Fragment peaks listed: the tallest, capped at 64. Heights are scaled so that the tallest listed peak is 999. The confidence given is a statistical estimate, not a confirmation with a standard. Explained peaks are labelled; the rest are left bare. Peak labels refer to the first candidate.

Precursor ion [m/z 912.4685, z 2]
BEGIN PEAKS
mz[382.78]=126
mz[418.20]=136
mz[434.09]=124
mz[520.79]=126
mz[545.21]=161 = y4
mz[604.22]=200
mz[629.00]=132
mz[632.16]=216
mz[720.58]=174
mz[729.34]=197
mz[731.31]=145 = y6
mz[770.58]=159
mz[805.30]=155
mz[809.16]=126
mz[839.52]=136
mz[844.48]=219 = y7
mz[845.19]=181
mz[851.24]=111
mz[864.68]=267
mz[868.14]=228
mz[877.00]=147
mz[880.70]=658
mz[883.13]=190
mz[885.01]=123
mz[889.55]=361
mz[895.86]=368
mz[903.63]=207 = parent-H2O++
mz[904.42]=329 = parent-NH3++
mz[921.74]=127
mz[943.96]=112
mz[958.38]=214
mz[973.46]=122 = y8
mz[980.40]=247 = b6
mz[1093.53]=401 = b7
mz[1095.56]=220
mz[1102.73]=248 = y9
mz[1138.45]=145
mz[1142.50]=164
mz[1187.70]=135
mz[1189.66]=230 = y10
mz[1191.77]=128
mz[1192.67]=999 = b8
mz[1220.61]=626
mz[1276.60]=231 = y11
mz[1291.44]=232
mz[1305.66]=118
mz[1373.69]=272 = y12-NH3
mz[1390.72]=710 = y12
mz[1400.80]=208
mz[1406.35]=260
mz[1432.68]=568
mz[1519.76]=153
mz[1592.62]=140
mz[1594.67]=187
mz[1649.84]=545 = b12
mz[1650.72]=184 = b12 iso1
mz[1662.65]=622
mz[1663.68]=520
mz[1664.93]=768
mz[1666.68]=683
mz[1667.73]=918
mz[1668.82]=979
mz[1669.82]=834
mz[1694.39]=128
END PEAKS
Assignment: [TMTpro]-ENSSEELVSQLER 99%
Error: -0.5 ppm | Bond coverage: 10 of 12 | From protein: ATP-binding cassette sub-family C member 6 (Abcc6, Q9R1S7) | Position in protein: 248-260 | Taxon: Mus musculus | Residues the ladder does not order: Q10-E12

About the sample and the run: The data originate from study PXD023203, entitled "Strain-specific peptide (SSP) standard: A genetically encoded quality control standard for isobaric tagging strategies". The sample comes from Mus musculus. Sample details: material: liver; mixed channels: liver from 8 mouse strains (129S1/SvImJ, A/J, C57BL/6J, CAST/EiJ, NOD/ShiLtJ, NZO/HlLtJ, PWK/PhJ, WSB/EiJ). Digestion of the proteins employed trypsin. Instrument used: Orbitrap Eclipse. Fragmentation used: CID. Fragment masses are of low resolution, good to about 0.5 m/z.